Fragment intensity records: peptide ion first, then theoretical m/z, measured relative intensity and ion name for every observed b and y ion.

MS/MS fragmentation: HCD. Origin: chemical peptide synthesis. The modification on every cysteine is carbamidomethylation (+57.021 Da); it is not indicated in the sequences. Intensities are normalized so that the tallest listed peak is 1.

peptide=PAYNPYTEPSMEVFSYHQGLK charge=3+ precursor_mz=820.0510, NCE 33
147.113, 0.283 y1 / 169.097, 0.734 b2 / 260.197, 0.067 y2 / 317.218, 0.174 y3 / 332.160, 0.346 b3 / 416.719, 0.106 y7^2 / 445.277, 0.303 y4 / 446.203, 0.612 b4
490.253, 0.121 y8^2 / 539.788, 0.056 y9^2 / 543.256, 0.089 b5 / 582.336, 0.509 y5 / 604.309, 0.059 y10^2 / 745.399, 0.272 y6 / 761.872, 0.193 y13^2 / 807.367, 0.090 b7
832.431, 0.684 y7 / 936.410, 0.498 b8 / 979.500, 1.000 y8 / 1006.975, 0.086 y17^2 / 1078.568, 0.484 y9 / 1120.495, 0.187 b10 / 1207.611, 0.257 y10 / 1251.535, 0.065 b11
1338.651, 0.125 y11 / 1425.683, 0.152 y12 / 1522.736, 0.540 y13

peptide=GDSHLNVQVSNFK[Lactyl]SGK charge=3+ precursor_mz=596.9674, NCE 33
147.113, 0.148 y1 / 173.056, 0.028 b2 / 204.134, 0.105 y2 / 291.166, 0.380 y3 / 312.640, 0.026 b6^2 / 319.679, 0.013 y5^2 / 362.175, 0.152 b7^2 / 397.147, 0.090 b4
426.204, 0.095 b8^2 / 475.738, 0.025 b9^2 / 491.282, 0.373 y4 / 510.231, 0.192 b5 / 624.274, 0.592 b6 / 638.351, 0.328 y5 / 723.342, 0.503 b7 / 752.394, 0.322 y6
793.384, 0.018 b14^2 / 839.426, 1.000 y7 / 851.401, 0.436 b8 / 938.494, 0.517 y8 / 950.469, 0.044 b9 / 1037.501, 0.016 b10 / 1066.553, 0.017 y9 / 1298.612, 0.014 b12

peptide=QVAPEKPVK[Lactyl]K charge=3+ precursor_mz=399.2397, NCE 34
147.113, 0.105 y1 / 228.134, 0.039 b2 / 272.179, 0.245 y4^2 / 299.171, 0.022 b3 / 336.226, 0.045 y5^2 / 347.229, 0.736 y2 / 400.747, 0.026 y6^2 / 446.297, 0.215 y3
449.274, 0.493 y7^2 / 484.792, 0.105 y8^2 / 543.350, 1.000 y4 / 671.445, 0.251 y5 / 800.488, 0.180 y6 / 897.540, 0.062 y7

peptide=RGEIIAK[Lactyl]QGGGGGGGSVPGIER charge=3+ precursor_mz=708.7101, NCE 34
175.119, 0.344 y1 / 286.164, 0.153 y5^2 / 304.162, 0.103 y2 / 343.172, 0.069 b3 / 417.246, 0.033 y3 / 420.751, 0.050 b7^2 / 456.257, 0.112 b4 / 474.267, 0.103 y4
513.291, 0.056 b9^2 / 541.801, 0.034 b10^2 / 569.341, 0.283 b5 / 571.320, 1.000 y5 / 640.378, 0.346 b6 / 670.388, 0.142 y6 / 757.420, 0.116 y7 / 814.442, 0.323 y8
840.494, 0.340 b7 / 871.463, 0.218 y9 / 928.485, 0.217 y10 / 968.552, 0.171 b8 / 985.506, 0.158 y11 / 1025.574, 0.095 b9 / 1042.528, 0.164 y12 / 1082.595, 0.082 b10
1099.549, 0.170 y13 / 1139.617, 0.063 b11 / 1156.571, 0.406 y14 / 1196.638, 0.050 b12 / 1253.660, 0.034 b13 / 1284.629, 0.121 y15 / 1553.803, 0.028 b17

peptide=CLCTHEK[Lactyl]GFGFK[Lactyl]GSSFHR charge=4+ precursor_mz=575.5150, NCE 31
156.593, 0.018 y2^2 / 175.119, 0.495 y1 / 273.643, 0.062 y4^2 / 312.178, 0.261 y2 / 317.159, 0.070 y5^2 / 345.670, 0.023 y6^2 / 346.510, 0.020 y8^3 / 445.728, 0.113 y7^2
459.246, 0.149 y3 / 501.213, 0.027 b7^2 / 519.262, 0.074 y8^2 / 543.267, 0.024 y13^3 / 546.278, 0.210 y4 / 547.773, 0.058 y9^2 / 588.953, 0.025 y14^3 / 621.307, 0.033 y10^2
633.310, 0.171 y5 / 672.259, 0.012 b5 / 690.332, 1.000 y6 / 890.448, 0.169 y7 / 1001.418, 0.013 b7 / 1037.516, 0.068 y8 / 1094.538, 0.059 y9 / 1262.529, 0.005 b10

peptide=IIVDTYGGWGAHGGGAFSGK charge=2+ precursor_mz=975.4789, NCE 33
147.113, 0.285 y1 / 204.134, 0.172 y2 / 227.175, 1.000 b2 / 291.166, 0.313 y3 / 680.336, 0.724 y8 / 817.395, 0.668 y9 / 862.395, 0.241 y18^2 / 945.454, 0.718 y11
1131.533, 0.301 y12 / 1188.554, 0.246 y13 / 1245.576, 0.831 y14 / 1408.639, 0.471 y15 / 1624.714, 0.262 y17

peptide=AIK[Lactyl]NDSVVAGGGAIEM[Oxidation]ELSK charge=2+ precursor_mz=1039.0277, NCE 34
147.113, 0.408 y1 / 185.128, 0.210 b2 / 234.145, 0.320 y2 / 347.229, 0.286 y3 / 385.245, 0.991 b3 / 623.307, 0.355 y5 / 752.349, 0.318 y6 / 993.492, 0.236 y9
1107.535, 1.000 y11 / 1178.572, 0.848 y12 / 1277.641, 0.709 y13 / 1463.741, 0.236 y15

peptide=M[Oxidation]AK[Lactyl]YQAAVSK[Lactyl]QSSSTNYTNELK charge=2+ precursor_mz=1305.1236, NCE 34
419.196, 1.000 b3 / 503.282, 0.627 y4 / 582.259, 0.112 b4 / 604.330, 0.126 y5 / 767.393, 0.162 y6 / 781.355, 0.109 b6 / 881.436, 0.090 y7 / 1069.516, 0.111 y9
1156.548, 0.208 y10 / 1243.580, 0.269 y11 / 1371.639, 0.130 y12 / 1658.787, 0.353 y14 / 1757.855, 0.128 y15

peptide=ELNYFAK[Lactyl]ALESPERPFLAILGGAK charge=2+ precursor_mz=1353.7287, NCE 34
147.113, 0.258 y1 / 218.150, 0.153 y2 / 243.134, 0.299 b2 / 275.171, 0.290 y3 / 332.193, 1.000 y4 / 357.177, 1.000 b3 / 445.277, 0.705 y5 / 520.240, 0.373 b4
558.361, 0.237 y6 / 629.398, 0.254 y7 / 667.309, 0.183 b5 / 728.420, 0.072 y14^2 / 738.346, 0.185 b6 / 742.482, 0.089 y8 / 885.001, 0.070 y17^2 / 938.462, 0.160 b7
985.060, 0.139 y18^2 / 986.603, 0.185 y10 / 1009.499, 0.201 b8 / 1020.578, 0.160 y19^2 / 1094.112, 0.137 y20^2 / 1122.583, 0.082 b9 / 1142.704, 0.233 y11 / 1175.644, 0.039 y21^2
1232.665, 0.091 y22^2 / 1368.800, 0.609 y13 / 1455.832, 0.852 y14 / 1584.874, 0.534 y15 / 1697.958, 0.579 y16 / 1720.854, 0.088 b14 / 1768.996, 0.631 y17 / 1969.112, 0.224 y18

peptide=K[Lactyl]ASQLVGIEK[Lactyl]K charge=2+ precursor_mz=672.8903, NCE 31
147.113, 0.306 y1 / 272.160, 0.854 b2 / 347.229, 0.687 y2 / 359.193, 0.638 b3 / 476.271, 0.405 y3 / 487.251, 0.187 b4 / 589.356, 0.115 y4 / 600.335, 0.240 b5
646.377, 1.000 y5 / 699.404, 0.082 b6 / 745.445, 0.686 y6 / 756.425, 0.045 b7 / 858.529, 0.477 y7 / 869.509, 0.029 b8 / 986.588, 0.200 y8 / 998.552, 0.003 b9
1073.620, 0.807 y9 / 1144.657, 0.265 y10 / 1198.668, 0.012 b10

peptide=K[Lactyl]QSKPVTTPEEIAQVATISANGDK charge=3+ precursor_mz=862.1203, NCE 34
147.113, 0.091 y1 / 262.140, 0.043 y2 / 319.161, 0.142 y3 / 329.182, 0.329 b2 / 416.214, 0.112 b3 / 433.204, 0.248 y4 / 504.241, 0.229 y5 / 544.309, 0.085 b4
584.814, 0.217 b10^2 / 591.273, 0.669 y6 / 649.335, 0.582 b11^2 / 704.357, 0.288 y7 / 705.877, 0.130 b12^2 / 740.430, 0.149 b6 / 805.405, 0.457 y8 / 841.478, 0.109 b7
854.959, 0.034 b15^2 / 876.442, 1.000 y9 / 942.525, 0.646 b8 / 975.511, 0.468 y10 / 1103.569, 0.250 y11 / 1168.621, 0.078 b10 / 1174.606, 0.342 y12 / 1287.690, 0.033 y13
1297.663, 0.251 b11 / 1410.747, 0.055 b12 / 1481.785, 0.081 b13

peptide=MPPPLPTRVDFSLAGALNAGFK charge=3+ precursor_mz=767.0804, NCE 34
147.113, 0.173 y1 / 294.181, 0.206 y2 / 325.187, 0.061 y6^2 / 351.203, 0.175 y3 / 422.240, 0.051 y4 / 481.277, 0.310 y10^2 / 495.284, 0.082 b9^2 / 536.283, 0.034 y5
536.290, 0.034 b5 / 598.327, 0.026 y12^2 / 649.367, 0.224 y6 / 777.425, 0.076 y8 / 790.419, 0.092 b15^2 / 848.462, 0.059 y9 / 961.547, 1.000 y10

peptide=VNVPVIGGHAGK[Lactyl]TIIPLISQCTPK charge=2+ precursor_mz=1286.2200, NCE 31
147.113, 0.050 y1 / 214.119, 0.545 b2 / 244.166, 0.507 y2 / 313.187, 0.325 b3 / 345.213, 0.269 y3 / 410.240, 0.243 b4 / 505.244, 0.011 y4 / 509.308, 0.267 b5
601.338, 0.062 b12^2 / 622.392, 0.177 b6 / 679.414, 0.067 b7 / 708.404, 0.091 b14^2 / 736.435, 0.086 b8 / 813.472, 0.042 b16^2 / 833.419, 0.039 y7 / 870.014, 0.077 b17^2
873.494, 0.525 b9 / 926.556, 0.026 b18^2 / 944.531, 0.248 b10 / 946.503, 0.136 y8 / 947.017, 0.270 y17^2 / 975.527, 0.090 y18^2 / 1001.553, 0.086 b11 / 1114.117, 0.043 b21^2
1179.664, 0.051 y22^2 / 1201.669, 0.232 b12 / 1213.167, 0.008 b23^2 / 1302.716, 0.148 b13 / 1415.801, 0.193 b14 / 1528.885, 1.000 b15 / 1627.909, 0.056 y14 / 1739.021, 0.011 b17
1852.105, 0.142 b18 / 1893.026, 0.027 y17 / 1950.048, 0.103 y18

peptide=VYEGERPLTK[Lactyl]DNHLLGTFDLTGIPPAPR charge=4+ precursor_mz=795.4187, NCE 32
172.108, 0.003 y3^2 / 175.119, 0.090 y1 / 220.634, 0.051 y4^2 / 263.139, 0.065 b2 / 269.161, 0.481 y5^2 / 325.703, 0.005 y6^2 / 343.209, 0.031 y3 / 367.677, 0.006 b6^2
392.182, 0.007 b3 / 440.262, 0.141 y4 / 449.203, 0.002 b4 / 454.230, 0.003 b11^3 / 472.745, 0.002 b8^2 / 492.244, 0.002 b12^3 / 523.269, 0.002 b9^2 / 537.314, 1.000 y5
650.398, 0.059 y6 / 707.420, 0.161 y7 / 734.347, 0.032 b6 / 806.392, 0.012 b13^2 / 808.468, 0.054 y8 / 824.752, 0.012 b21^3 / 862.934, 0.069 b14^2 / 919.476, 0.100 b15^2
929.831, 0.005 y25^3 / 998.510, 0.098 b17^2 / 1036.579, 0.004 y10 / 1045.531, 0.001 b9 / 1067.568, 0.011 y19^2 / 1072.045, 0.027 b18^2 / 1129.558, 0.233 b19^2 / 1186.100, 0.034 b20^2
1236.624, 0.003 b21^2 / 1245.647, 0.003 b10 / 1265.135, 0.098 b22^2 / 1321.677, 0.006 b23^2 / 1341.716, 0.003 y13 / 1360.674, 0.009 b11 / 1611.776, 0.003 b13 / 1894.966, 0.004 b16